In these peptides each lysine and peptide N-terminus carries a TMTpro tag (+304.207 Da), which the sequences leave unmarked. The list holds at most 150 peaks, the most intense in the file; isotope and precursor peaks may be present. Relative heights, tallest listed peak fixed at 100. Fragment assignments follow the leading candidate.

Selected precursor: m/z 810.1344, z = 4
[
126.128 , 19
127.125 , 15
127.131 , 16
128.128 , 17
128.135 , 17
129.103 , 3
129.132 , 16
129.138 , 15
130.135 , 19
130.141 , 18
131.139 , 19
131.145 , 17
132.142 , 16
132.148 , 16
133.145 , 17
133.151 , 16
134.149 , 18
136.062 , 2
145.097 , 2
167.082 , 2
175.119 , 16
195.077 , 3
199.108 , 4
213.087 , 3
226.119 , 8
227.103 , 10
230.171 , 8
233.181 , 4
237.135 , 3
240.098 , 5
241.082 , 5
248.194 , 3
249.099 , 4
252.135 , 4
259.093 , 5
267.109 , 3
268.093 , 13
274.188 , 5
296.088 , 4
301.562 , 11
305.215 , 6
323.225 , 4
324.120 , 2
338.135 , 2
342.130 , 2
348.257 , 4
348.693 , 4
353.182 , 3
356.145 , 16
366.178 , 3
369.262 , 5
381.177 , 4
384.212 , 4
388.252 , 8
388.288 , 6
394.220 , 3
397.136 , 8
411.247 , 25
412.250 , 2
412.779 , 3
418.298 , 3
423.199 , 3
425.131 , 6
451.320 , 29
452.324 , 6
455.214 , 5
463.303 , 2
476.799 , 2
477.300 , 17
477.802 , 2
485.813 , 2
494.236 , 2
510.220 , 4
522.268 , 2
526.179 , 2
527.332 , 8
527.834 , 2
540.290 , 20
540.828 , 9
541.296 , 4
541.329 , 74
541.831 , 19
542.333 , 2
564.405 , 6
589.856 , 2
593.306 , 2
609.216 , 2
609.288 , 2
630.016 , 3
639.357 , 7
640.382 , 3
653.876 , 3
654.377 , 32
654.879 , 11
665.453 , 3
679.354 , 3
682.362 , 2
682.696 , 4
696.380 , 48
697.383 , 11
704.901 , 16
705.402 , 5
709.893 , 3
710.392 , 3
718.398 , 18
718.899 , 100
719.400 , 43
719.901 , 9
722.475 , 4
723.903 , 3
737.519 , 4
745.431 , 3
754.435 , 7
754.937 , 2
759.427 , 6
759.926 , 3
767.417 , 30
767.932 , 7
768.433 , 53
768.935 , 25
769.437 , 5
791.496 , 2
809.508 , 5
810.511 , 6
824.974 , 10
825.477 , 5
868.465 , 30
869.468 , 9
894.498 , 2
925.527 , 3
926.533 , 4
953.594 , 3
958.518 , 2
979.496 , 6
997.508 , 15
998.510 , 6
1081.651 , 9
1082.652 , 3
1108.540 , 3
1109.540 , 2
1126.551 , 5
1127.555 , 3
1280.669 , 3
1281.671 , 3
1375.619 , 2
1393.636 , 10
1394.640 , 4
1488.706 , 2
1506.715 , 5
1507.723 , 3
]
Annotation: y1 +R at 175.119, y2 +V at 274.188, y3 +H at 411.247, y4 +E at 540.290, y5 +V at 639.357, y6 +G at 696.380, y6 2+ at 348.693, y7 +A at 767.417, y7 2+ at 384.212, y8 +T at 868.465, y9 +E at 997.508, y10 +E at 1126.551, b1 +K at 737.519, b1 2+ at 369.262, b2 2+ +S at 412.779, b3 +E at 953.594, b3 2+ at 477.300, b4 +Q at 1081.651, b4 2+ at 541.329, b5 2+ +P at 589.856, b6 2+ +E at 654.377, b7 2+ +E at 718.899, b8 2+ +V at 768.433, b9 2+ +L at 824.974, y3-NH3 at 394.220, y6-NH3 at 679.354, y9-H2O at 979.496, y10-H2O at 1108.540, b7-H2O 2+ at 709.893, b8-H2O 2+ at 759.427, int. PE-CO at 199.108, int. QP at 226.119, int. PE at 227.103, int. HV at 237.135, int. EE-H2O at 241.082, int. EH-H2O at 249.099, int. EE at 259.093, int. EH at 267.109, int. PEE-H2O at 338.135, int. PEE at 356.145, int. VEH at 366.178, int. GVEH at 423.199, int. PEEV at 455.214, cleaved tag at 305.215, tag reporter at 126.128, tag reporter at 127.125, tag reporter at 127.131, tag reporter at 128.128, tag reporter at 128.135, tag reporter at 129.132, tag reporter at 129.138, tag reporter at 130.135, tag reporter at 130.141, tag reporter at 131.139, tag reporter at 131.145, tag reporter at 132.142, tag reporter at 132.148, tag reporter at 133.145, tag reporter at 133.151, tag reporter at 134.149, y3 isotope at 412.250, b3 2+ isotope at 477.802, y4 isotope at 541.296, b4 2+ isotope at 541.831, b4 2+ 2nd isotope at 542.333, b6 2+ isotope at 654.879, y6 isotope at 697.383, b7-H2O 2+ isotope at 710.392, b7 2+ isotope at 719.400, b7 2+ 2nd isotope at 719.901, b8-H2O 2+ isotope at 759.926, b8 2+ isotope at 768.935, b8 2+ 2nd isotope at 769.437, b9 2+ isotope at 825.477, y8 isotope at 869.468, y9 isotope at 998.510, b4 isotope at 1082.652, y10-H2O isotope at 1109.540, y10 isotope at 1127.555
Top candidate: KSEQPEEVLS(+79.97)S(+79.97)EEETAGVEHVR, 99%
Mods: phosphorylation on S10 and phosphorylation on S11
Elemental formula: C118[13C]14H217N31[15N]4O54P2
Calculated monoisotopic mass: 3236.5136 Da
Precursor error: -1.6 ppm
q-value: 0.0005
Precursor neutral mass: 3236.508 Da
Order not fixed by the main ion series: S10-E12

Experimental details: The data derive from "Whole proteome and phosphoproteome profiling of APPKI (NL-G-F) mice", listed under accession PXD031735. Taxon: Mus musculus. The sample: material: brain. The proteins underwent trypsin digestion. Recorded with HCD fragmentation (instrument: Q Exactive HF).